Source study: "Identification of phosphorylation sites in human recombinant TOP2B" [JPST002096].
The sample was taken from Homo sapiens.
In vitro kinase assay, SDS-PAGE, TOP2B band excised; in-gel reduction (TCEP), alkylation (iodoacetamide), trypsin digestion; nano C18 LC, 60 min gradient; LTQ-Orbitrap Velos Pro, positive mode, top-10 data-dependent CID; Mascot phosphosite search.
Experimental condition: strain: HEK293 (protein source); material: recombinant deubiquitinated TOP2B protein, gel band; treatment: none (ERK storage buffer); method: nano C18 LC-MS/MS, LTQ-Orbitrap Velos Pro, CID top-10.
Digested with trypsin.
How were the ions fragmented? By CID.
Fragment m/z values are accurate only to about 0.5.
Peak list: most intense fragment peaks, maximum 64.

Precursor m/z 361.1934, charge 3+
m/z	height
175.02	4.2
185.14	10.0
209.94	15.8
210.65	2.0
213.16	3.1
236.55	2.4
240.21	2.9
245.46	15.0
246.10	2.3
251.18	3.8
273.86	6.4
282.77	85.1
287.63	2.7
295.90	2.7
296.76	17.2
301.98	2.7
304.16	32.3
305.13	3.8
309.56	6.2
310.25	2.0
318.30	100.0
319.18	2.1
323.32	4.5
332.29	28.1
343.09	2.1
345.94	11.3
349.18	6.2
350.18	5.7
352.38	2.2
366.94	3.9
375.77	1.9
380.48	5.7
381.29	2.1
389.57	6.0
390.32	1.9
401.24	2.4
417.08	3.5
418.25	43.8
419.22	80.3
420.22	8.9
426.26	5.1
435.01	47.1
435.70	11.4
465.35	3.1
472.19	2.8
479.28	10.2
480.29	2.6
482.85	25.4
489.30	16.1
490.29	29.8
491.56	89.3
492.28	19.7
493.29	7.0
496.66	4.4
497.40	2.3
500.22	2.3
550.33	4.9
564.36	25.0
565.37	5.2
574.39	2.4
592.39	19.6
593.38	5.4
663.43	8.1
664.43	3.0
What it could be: {"VIHELAN[Deamidated]ER": "98%"}
Elemental formula: C46H76N14O16
Calculated monoisotopic mass: 1080.5564 Da
Precursor error: +1.8 ppm
Cleavages seen: 6 of 8
Protein's organism: Homo sapiens
Neutral mass: 1080.558 Da
Order not shown by the fragments: H3-E4, E8-R9
Fragment matches: 304.16 = y2 +ER, 419.22 = y3 +N[Deamidated], 490.29 = y4 +A, 245.46 = y4++, 435.01 = y7++ +HEL, 491.56 = y8++ +I, 213.16 = b2 +VI, 479.28 = b4 +HE, 240.21 = b4++, 592.39 = b5 +L, 296.76 = b5++, 663.43 = b6 +A, 401.24 = y3-H2O, 482.85 = y8-H2O++, 574.39 = b5-H2O, 185.14 = a2, 332.29 = b6++ or b3-H2O, 420.22 = y3 isotope, 480.29 = b4 isotope, 593.38 = b5 isotope, 664.43 = b6 isotope